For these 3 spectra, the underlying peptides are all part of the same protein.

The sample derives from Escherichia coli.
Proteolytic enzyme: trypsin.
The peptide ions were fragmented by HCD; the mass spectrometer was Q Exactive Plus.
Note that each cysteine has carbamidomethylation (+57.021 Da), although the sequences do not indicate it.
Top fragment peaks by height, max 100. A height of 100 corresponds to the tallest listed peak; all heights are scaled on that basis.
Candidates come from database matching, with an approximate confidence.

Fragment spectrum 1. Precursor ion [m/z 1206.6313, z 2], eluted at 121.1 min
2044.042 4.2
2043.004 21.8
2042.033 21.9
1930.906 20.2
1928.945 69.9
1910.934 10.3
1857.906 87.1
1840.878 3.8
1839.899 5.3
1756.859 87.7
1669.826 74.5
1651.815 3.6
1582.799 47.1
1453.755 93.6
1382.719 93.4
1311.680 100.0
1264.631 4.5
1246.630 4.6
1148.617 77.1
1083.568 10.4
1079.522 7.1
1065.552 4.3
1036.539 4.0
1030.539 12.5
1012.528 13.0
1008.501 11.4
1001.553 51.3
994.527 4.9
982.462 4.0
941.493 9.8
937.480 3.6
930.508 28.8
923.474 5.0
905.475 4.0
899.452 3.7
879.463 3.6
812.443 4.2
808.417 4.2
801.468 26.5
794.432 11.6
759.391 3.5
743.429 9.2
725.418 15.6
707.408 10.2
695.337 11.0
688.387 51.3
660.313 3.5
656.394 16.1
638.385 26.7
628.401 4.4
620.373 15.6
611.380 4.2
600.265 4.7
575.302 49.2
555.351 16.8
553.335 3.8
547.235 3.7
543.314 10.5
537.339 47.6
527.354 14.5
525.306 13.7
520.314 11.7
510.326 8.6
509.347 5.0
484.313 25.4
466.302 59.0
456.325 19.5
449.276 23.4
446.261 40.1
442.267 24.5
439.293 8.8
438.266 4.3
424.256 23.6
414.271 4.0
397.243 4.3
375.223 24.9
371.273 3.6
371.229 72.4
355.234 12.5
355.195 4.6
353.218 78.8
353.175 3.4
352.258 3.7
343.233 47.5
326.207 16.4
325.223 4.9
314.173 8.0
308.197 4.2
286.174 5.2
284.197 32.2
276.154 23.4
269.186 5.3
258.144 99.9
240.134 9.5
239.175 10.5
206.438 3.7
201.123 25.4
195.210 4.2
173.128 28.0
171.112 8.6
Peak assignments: internal IG (171.112), a2 (173.128), b2 (201.123), b3-H2O (240.134), b3 (258.144), y2 (276.154), internal IGL (284.197), internal LAT (286.174), internal AEI (314.173), a4 (343.233), b4-H2O (353.218), internal GLLA (355.234), b4 (371.229), y3 (375.223), y4 (446.261), b5-H2O (466.302), b5 (484.313), a6 (527.354), b6-H2O (537.339), b6 (555.351), y5 (575.302), a7 (628.401), b7-H2O (638.385), b7 (656.394), y6 (688.387), b8-H2O (725.418), b8 (743.429), y7 (801.468), b9-H2O (812.443), y8 (930.508), b10-H2O (941.493), y9 (1001.553), b11-H2O (1012.528), b11 (1030.539), b12-H2O (1083.568), y10 (1148.617), b13-H2O (1246.630), b13 (1264.631), y11 (1311.680), y12 (1382.719), y13 (1453.755), y14 (1582.799), y15-H2O (1651.815), y15 (1669.826), y16 (1756.859), y17-H2O (1839.899), y17-NH3 (1840.878), y17 (1857.906), y18-H2O (1910.934), y18 (1928.945), y19 (2042.033)
Peptide: SIGLLATSSEAAYFAEIIEAVEK
Confidence: 99%
Other candidates: none found

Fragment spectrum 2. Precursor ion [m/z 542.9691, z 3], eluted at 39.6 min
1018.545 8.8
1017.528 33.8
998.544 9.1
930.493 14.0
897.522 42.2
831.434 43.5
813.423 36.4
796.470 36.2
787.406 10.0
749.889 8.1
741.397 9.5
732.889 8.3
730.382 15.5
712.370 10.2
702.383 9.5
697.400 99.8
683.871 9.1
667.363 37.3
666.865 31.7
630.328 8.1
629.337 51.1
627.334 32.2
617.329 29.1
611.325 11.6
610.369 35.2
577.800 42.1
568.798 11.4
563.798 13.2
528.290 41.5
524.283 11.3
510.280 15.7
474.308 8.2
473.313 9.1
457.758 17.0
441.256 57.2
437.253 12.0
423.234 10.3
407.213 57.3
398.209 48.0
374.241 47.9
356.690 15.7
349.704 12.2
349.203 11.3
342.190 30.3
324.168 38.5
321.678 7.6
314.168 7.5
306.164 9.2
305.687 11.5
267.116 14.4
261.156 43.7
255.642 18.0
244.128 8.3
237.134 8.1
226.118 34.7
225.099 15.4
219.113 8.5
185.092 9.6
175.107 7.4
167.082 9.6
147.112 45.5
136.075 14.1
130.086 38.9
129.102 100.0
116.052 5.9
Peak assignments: y1-H2O (129.102), y1-NH3 (130.086), y1 (147.112), internal SH (225.099), internal HV (237.134), y2-NH3 (244.128), b5-H2O++ (255.642), y2 (261.156), y5++ (305.687), b6-H2O++ (306.164), internal VSH (324.168), b3 (342.190), y6++ (349.203), b7-H2O++ (356.690), y3 (374.241), b8-H2O++ (407.213), internal VSHV (423.234), internal SHVI (437.253), b4 (441.256), y4 (473.313), b5-H2O (510.280), b5 (528.290), b11-H2O++ (568.798), b11++ (577.800), y5 (610.369), b6-H2O (611.325), b12++ (627.334), b6 (629.337), b13++ (683.871), y6 (697.400), b7-H2O (712.370), b7 (730.382), y7 (796.470), b8-H2O (813.423), b8 (831.434), y8 (897.522), b9 (930.493), b10 (1017.528)
Peptide: RANVSTTTVSHVINK
Confidence: 99%
Other candidates: none found

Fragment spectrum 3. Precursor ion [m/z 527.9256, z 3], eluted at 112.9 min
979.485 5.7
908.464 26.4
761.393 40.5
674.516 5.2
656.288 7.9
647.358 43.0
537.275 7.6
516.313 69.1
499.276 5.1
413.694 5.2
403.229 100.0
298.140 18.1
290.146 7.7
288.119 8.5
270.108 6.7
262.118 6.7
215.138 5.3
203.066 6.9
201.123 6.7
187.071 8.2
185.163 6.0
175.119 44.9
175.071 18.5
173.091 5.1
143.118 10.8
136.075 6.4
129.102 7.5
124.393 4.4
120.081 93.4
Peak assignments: imm. F (120.081), internal TA (173.091), a2 (175.071), y1 (175.119), internal GE (187.071), internal SL (201.123), b2 (203.066), internal FN (262.118), internal GET-H2O (270.108), internal GET (288.119), y2 (290.146), b3-H2O (298.140), y3 (403.229), y4 (516.313), y5 (647.358), b7-H2O (656.288), y6 (761.393), y7 (908.464)
Peptide: DSLGETAFNMLLDR
Confidence: 99%
Other candidates: none found

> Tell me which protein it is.
HTH-type transcriptional repressor PurR (purR, P0ACP8).

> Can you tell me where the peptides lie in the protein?
RANVSTTTVSHVINK (10-24), SIGLLATSSEAAYFAEIIEAVEK (61-83), DSLGETAFNMLLDR (295-308).

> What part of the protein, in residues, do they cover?
They account for 52 of the protein's 341 residues (15%).